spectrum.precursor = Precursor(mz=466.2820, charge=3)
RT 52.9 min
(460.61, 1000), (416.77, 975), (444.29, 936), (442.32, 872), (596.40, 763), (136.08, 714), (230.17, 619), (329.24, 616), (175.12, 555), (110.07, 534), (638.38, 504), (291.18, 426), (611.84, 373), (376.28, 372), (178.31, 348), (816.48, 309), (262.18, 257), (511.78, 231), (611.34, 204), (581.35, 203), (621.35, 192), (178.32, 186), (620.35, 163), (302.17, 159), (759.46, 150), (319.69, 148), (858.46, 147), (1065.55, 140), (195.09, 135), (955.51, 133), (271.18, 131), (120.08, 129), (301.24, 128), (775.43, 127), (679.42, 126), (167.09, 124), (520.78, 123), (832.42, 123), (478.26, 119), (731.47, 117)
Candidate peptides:
- [TMT6plex]-VIPGYGHGVLR: 99%
Modifications: a TMT 6/10/11-plex tag on the N-terminus
Share of listed intensity explained: 70%
Cleavages seen: 8 of 10
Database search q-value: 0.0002
Measured neutral mass: 1395.824 Da
Residues the ladder does not order: G8-L10
Peak assignments: 110.07 (Imm-H), 136.08 (Imm-Y), 167.09 (int(GH-CO)), 175.12 (y1), 195.09 (int(GH)), 230.17 (tag ion), 271.18 (y2-NH3), 291.18 (y5(2+)), 301.24 (a1), 319.69 (y6(2+)), 329.24 (b1), 442.32 (b2), 444.29 (y4), 460.61 (precursor-NH3(3+)), 478.26 (y9(2+)), 581.35 (y5), 596.40 (b4), 621.35 (y6-NH3), 638.38 (y6), 731.47 (a5), 759.46 (b5), 816.48 (b6), 858.46 (y8), 955.51 (y9)

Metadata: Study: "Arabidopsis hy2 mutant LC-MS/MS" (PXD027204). Sampled organism(s): Arabidopsis thaliana. The proteins had been digested by trypsin. Tandem mass spectra were obtained on Orbitrap Fusion Lumos by means of HCD fragmentation.